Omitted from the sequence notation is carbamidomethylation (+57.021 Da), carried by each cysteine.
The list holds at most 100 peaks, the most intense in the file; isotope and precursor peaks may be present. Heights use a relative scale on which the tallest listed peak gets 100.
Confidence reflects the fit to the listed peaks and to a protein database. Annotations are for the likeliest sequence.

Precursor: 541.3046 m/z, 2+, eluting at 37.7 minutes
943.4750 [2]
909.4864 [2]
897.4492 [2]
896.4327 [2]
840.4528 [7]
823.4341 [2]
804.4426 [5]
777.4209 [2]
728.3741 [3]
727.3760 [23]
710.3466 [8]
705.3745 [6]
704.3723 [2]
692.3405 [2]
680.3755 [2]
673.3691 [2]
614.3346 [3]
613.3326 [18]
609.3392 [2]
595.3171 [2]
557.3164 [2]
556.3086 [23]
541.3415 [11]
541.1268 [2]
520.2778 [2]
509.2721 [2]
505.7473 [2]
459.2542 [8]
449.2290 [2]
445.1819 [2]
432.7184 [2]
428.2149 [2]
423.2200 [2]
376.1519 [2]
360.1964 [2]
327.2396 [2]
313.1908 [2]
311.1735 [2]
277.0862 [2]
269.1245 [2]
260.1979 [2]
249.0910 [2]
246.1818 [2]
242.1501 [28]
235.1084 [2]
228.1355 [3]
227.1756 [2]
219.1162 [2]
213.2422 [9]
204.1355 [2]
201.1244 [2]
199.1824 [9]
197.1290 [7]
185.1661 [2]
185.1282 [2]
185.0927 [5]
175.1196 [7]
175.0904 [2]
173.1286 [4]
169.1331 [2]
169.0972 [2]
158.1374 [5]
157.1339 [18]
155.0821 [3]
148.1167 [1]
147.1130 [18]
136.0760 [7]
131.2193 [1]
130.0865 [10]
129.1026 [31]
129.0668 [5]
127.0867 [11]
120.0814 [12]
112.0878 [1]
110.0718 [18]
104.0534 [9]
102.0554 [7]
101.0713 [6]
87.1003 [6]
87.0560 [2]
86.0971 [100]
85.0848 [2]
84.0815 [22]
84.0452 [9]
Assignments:
| m/z | ion |
|---|---|
| 147.1130 | y1 |
| 204.1355 | y2 |
| 459.2542 | y5 |
| 556.3086 | y6 |
| 613.3326 | y7 |
| 727.3760 | y8 |
| 840.4528 | y9 |
| 129.0668 | b2 |
| 242.1501 | b3 |
| 777.4209 | b9 |
| 129.1026 | y1-H2O |
| 130.0865 | y1-NH3 |
| 595.3171 | y7-H2O |
| 710.3466 | y8-NH3 |
| 823.4341 | y9-NH3 |
| 509.2721 | b6-NH3 |
| 101.0713 | a2 |
| 127.0867 | internal-GP-CO |
| 155.0821 | internal-GP |
| 157.1339 | internal-AL-CO |
| 185.1282 | internal-AL |
| 199.1824 | internal-LL-CO |
| 227.1756 | internal-LL |
| 228.1355 | internal-LN |
| 269.1245 | internal-NGP |
| 84.0815 | immonium K-NH3 |
| 86.0971 | immonium L/I |
| 87.0560 | immonium N |
| 85.0848 | immonium K-NH3 iso1 |
| 87.1003 | immonium L/I iso1 |
| 148.1167 | y1 iso1 |
| 158.1374 | internal-AL-CO iso1 |
| 557.3164 | y6 iso1 |
| 614.3346 | y7 iso1 |
| 728.3741 | y8 iso1 |
Candidates:
- GALLNGPPGTGK	99%
Precursor mass error: +1.7 ppm
Backbone bonds with an ion: 9 of 11
Stretches of unproven order: G1-A2, P8-G9

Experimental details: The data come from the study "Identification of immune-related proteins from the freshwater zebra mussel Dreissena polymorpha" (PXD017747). Species: Dreissena polymorpha. Proteins were subjected to digestion with trypsin. Which instrument? Q Exactive HF.